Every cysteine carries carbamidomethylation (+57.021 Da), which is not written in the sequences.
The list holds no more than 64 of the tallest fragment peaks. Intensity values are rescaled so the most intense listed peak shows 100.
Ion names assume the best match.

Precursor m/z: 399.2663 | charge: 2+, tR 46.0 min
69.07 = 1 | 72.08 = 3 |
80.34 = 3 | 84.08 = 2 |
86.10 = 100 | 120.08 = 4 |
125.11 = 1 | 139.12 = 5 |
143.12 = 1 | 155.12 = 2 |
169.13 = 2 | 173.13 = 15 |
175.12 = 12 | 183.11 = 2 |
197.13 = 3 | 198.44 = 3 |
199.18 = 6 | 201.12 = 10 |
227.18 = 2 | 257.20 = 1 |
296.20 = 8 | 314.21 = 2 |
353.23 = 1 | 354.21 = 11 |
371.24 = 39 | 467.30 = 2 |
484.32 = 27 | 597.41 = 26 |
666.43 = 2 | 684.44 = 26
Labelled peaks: imm(V) at 72.08, imm(L/I) at 86.10, int(PV-28) at 169.13, a2 at 173.13, y1 at 175.12, b2-18 at 183.11, int(PV) at 197.13, int(II-28) at 199.18, b2 at 201.12, int(II) at 227.18, b3-18 at 296.20, b3 at 314.21, y3-18 at 353.23, y3-17 at 354.21, y3 at 371.24, y4-17 at 467.30, y4 at 484.32, y5 at 597.41, y6-18 at 666.43, y6 at 684.44
Candidate: LSIIPVR
Match probability: 99%
Not ruled out: -
Modifications: none; Molecular formula: C37H68N10O9; Mass error: +1.2 ppm; Backbone bonds with an ion: 5 of 6; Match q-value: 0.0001; Protein: Small ribosomal subunit protein uS5 (G4VH46); Location: 141-147; Measured neutral mass: 796.518 Da; Order not shown by the fragments: P5-V6

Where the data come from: The sample material stems from Schistosoma mansoni. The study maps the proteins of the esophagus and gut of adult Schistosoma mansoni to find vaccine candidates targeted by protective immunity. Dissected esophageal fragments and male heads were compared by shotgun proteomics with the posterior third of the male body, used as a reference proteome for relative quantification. The sample: material: esophageal fragment; time: adult, 45 days after mouse infection. The proteins had been digested by trypsin.